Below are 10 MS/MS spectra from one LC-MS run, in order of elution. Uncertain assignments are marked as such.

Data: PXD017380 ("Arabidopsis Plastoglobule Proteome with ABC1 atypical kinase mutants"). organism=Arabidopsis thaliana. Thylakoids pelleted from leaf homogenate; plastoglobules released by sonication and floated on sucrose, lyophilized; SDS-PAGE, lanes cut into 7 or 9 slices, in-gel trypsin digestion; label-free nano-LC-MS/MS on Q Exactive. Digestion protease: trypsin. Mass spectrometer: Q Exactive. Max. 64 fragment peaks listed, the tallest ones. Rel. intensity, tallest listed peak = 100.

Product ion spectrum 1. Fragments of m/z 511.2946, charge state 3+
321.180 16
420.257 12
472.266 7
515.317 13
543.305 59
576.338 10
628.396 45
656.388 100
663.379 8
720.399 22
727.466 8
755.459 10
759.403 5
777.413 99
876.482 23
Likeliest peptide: RPFAAIVGGSK(+27.99)VSSK, 0.55; alternatively RPFAAIVGGS(+27.99)KVSSK, 0.10; alternatively RPFAAIVGGSKVSS(+27.99)K, 0.10; alternatively RPFAAIVGGSKVS(+27.99)SK, 0.10
Fragment ions for the leading candidate: y3 at 321.180 | b4 at 472.266 | b5 at 543.305 | y5 at 576.338 | a6 at 628.396 | b6 at 656.388 | y6 at 663.379 | y7 at 720.399 | a7 at 727.466 | b7 at 755.459 | y8-18 at 759.403 | y8 at 777.413 | y9 at 876.482

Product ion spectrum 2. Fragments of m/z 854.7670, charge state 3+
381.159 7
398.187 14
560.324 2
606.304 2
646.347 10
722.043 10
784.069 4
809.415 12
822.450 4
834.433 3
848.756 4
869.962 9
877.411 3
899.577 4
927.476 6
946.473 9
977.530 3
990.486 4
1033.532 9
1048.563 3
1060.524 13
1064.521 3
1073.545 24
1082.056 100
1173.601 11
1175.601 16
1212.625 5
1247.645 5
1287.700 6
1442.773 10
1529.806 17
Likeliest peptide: NPWPNVDAHSGVLLNHYGLTEAR as its M+2 isotope, 0.90
Cleavages seen: 9 of 22
Fragment ions: b3-17 at 381.159 | b3 at 398.187 | y6 at 646.347 | y7 at 809.415 | y8 at 946.473 | y19^2+ at 1033.532 | y9 at 1060.524 | y20-17^2+ at 1073.545 | y20^2+ at 1082.056 | y10 at 1173.601 | y13 at 1442.773 | y14 at 1529.806

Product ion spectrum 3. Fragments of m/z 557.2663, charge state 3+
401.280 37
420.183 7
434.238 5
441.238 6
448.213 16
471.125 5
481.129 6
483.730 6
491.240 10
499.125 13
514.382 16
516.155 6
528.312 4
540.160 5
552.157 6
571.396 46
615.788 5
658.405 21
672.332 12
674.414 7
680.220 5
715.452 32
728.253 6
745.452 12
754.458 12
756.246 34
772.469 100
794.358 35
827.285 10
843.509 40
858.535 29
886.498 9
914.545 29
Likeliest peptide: SEEEAWAAGGSGILLR plus an aluminium ion in place of three protons (+23.958 Da), site not determined, 0.40
Fragment ions: y13^3+ at 434.238 | b4 at 499.125 | b5-18 at 552.157 | y5 at 571.396 | y7 at 715.452 | a6 at 728.253 | y8-18 at 754.458 | b6 at 756.246 | y8 at 772.469 | b7 at 827.285 | y9 at 843.509 | y10 at 914.545

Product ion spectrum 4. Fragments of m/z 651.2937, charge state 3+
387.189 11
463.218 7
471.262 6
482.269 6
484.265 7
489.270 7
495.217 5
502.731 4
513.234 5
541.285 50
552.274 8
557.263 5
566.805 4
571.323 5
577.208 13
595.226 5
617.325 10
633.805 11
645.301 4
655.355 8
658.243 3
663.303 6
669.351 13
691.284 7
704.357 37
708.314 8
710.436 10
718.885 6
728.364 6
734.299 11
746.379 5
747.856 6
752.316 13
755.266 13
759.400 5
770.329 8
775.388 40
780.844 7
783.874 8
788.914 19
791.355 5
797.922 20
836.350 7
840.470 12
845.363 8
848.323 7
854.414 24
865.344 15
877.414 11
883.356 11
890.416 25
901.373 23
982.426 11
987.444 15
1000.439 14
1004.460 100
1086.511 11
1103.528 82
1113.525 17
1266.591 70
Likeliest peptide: LMEYGNMLVMEQENVK, carrying an aluminium ion in place of three protons (+23.958 Da) at an undetermined site, 0.40
Fragment ions: y4-18 at 471.262 | y4 at 489.270 | y9^2+ at 557.263 | y5 at 617.325 | b6-17 at 691.284 | b6 at 708.314 | y6-18 at 752.316 | y6 at 770.329 | y13-18^2+ at 780.844 | y14-18^2+ at 845.363 | y7-18 at 883.356 | y7 at 901.373 | y8-18 at 982.426 | y8 at 1000.439 | y9 at 1113.525

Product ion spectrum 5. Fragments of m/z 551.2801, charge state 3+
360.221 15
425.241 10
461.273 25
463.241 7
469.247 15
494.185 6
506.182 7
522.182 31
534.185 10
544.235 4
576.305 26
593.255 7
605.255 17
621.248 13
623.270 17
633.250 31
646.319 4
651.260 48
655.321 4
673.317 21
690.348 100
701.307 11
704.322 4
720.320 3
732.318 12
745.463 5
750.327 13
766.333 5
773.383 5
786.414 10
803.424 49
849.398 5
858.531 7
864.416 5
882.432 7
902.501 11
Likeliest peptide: DSPLDVVVINDTGGVK and an aluminium ion in place of three protons (+23.958 Da), position not fixed by the fragments, 0.40
Fragment ions: y4 at 360.221 | internal PLDV at 425.241 | y5 at 461.273 | b5-18 at 534.185 | y6 at 576.305 | b6-18 at 633.250 | b6 at 651.260 | y7-17 at 673.317 | y7 at 690.348 | b7-18 at 732.318 | b7 at 750.327 | y8-17 at 786.414 | y8 at 803.424 | b8 at 849.398 | y9 at 902.501

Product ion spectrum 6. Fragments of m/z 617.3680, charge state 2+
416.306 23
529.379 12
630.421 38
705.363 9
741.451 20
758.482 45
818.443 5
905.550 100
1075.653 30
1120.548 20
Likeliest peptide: GTGLFQTIVGLK, 0.99
Cleavages seen: 6 of 11
Fragment ions: y5 at 529.379 | y6 at 630.421 | b7 at 705.363 | y7-17 at 741.451 | y7 at 758.482 | b8 at 818.443 | y8 at 905.550 | y10 at 1075.653

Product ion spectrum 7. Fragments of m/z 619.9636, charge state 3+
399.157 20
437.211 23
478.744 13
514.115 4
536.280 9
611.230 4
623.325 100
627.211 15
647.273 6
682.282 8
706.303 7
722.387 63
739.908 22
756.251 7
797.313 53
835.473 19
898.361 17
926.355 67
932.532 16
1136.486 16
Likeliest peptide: GILDVC(+57.02)DEPLVSVDFR with an aluminium ion in place of three protons (+23.958 Da) (unlocalised), 0.90
Fragment ions: y3 at 437.211 | y4 at 536.280 | y5 at 623.325 | b6 at 682.282 | y6 at 722.387 | b7 at 797.313 | y7 at 835.473 | a8 at 898.361 | b8 at 926.355 | y8 at 932.532 | b10 at 1136.486

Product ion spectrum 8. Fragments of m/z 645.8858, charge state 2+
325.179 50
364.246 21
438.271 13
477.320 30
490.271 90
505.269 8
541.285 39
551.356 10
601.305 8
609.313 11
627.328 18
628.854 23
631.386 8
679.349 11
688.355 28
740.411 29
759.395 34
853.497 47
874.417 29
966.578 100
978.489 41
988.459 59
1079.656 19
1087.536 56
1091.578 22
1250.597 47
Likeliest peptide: NPILLLHPLGGF, 0.99
Cleavages seen: 6 of 11
Fragment ions: b4 at 438.271 | internal LLLH at 477.320 | y5 at 490.271 | b5 at 551.356 | y6 at 627.328 | y7 at 740.411 | y8 at 853.497 | y9 at 966.578 | y10 at 1079.656

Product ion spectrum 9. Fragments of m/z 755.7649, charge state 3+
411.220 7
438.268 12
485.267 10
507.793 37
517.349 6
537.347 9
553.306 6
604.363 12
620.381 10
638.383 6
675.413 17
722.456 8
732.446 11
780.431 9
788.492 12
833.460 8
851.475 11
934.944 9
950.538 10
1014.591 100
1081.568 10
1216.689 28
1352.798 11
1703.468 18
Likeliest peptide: GIGN(+0.98)GLPLGAVVTTPEIASVLASK, 0.75
Fragment ions: y10^2+ at 507.793 | internal PLGAVV at 537.347 | y7 at 675.413 | b9 at 780.431 | y8 at 788.492 | b10-18 at 833.460 | b10 at 851.475 | b11 at 950.538 | y10 at 1014.591 | y12 at 1216.689

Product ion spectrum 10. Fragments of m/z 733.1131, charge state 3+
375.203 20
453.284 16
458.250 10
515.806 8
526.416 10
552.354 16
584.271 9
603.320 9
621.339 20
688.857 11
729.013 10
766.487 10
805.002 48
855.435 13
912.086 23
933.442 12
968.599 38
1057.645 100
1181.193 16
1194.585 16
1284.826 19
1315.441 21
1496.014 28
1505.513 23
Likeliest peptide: NFLTLPNIKVPLILGIW(+3.99)GGK, 0.35
Fragment ions: b3 at 375.203 | internal PNIK at 453.284 | internal PNIKV at 552.354 | y6 at 621.339 | y15^2+ at 805.002 | y18^2+ at 968.599 | y10 at 1057.645 | y12 at 1284.826